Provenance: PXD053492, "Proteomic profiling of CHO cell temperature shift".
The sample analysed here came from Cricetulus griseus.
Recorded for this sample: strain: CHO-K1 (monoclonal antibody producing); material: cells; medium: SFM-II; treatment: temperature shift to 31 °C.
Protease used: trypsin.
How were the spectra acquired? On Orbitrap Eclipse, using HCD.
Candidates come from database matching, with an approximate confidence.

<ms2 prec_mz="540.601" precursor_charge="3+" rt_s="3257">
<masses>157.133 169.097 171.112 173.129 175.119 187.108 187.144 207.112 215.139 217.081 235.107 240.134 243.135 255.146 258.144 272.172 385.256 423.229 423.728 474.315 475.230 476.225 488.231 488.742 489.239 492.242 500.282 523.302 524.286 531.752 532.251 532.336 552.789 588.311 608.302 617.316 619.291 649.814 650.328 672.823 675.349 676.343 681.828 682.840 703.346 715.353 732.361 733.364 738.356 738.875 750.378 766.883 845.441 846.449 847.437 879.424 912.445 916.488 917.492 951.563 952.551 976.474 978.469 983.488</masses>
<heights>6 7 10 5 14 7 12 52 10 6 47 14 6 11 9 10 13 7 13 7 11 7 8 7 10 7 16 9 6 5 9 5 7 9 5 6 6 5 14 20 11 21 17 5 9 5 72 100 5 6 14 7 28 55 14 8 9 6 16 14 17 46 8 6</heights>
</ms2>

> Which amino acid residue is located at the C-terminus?
Residue: arginine (R).

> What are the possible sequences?
1. SGLEEKPESYDIPR | 99%

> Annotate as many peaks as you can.
732.361 y6-H2O | 976.474 y8 | 672.823 y11-H2O^2 | 681.828 y11^2 | 500.282 y4 | 240.134 b3-H2O | 750.378 y6 | 175.119 y1 | 385.256 y3 | 255.146 y2-NH3 | 215.139 internal LE-CO | 272.172 y2 | 171.112 internal GL | 258.144 b3 | 879.424 y7 | 552.789 y9^2 | 766.883 y13^2 | 488.742 y8^2 | 617.316 y10^2 | 243.135 internal LE | 217.081 internal ES | 608.302 y10-H2O^2

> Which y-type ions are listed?
y1, y2, y3, y4, y6, y7, y8, y9, y10, y11 and y13.

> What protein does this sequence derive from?
Cytochrome c oxidase assembly protein 15 (LOC100751499, G3IBW2), residues 207 to 220 (not unique: other genes encoding it, 1).